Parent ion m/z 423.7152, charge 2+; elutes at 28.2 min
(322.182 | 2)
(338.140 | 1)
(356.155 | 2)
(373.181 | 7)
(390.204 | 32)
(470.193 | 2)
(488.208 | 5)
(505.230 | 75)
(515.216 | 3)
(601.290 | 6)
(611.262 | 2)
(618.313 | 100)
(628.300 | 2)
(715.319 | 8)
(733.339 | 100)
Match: LLDTDNR (confidence 65%); or LLDDTNR (confidence 5%)
These differ by one swap of neighbours.
Measured neutral mass: 845.416 Da
Peak labels (top candidate):
(322.182 | 2) (?)
(338.140 | 1) (?)
(356.155 | 2) (?)
(373.181 | 7) (?)
(390.204 | 32) (?)
(470.193 | 2) (?)
(488.208 | 5) (y4-NH3)
(505.230 | 75) (y4)
(515.216 | 3) (?)
(601.290 | 6) (?)
(611.262 | 2) (?)
(618.313 | 100) (?)
(628.300 | 2) (?)
(715.319 | 8) (?)
(733.339 | 100) (y6)

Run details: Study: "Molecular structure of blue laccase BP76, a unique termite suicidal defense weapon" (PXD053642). The sample analysed here came from Neocapritermes taracua. Sample details: material: purified blue laccase BP76 protein; extract: LysC and trypsin digest. Protease: trypsin. Data were collected on timsTOF SCP.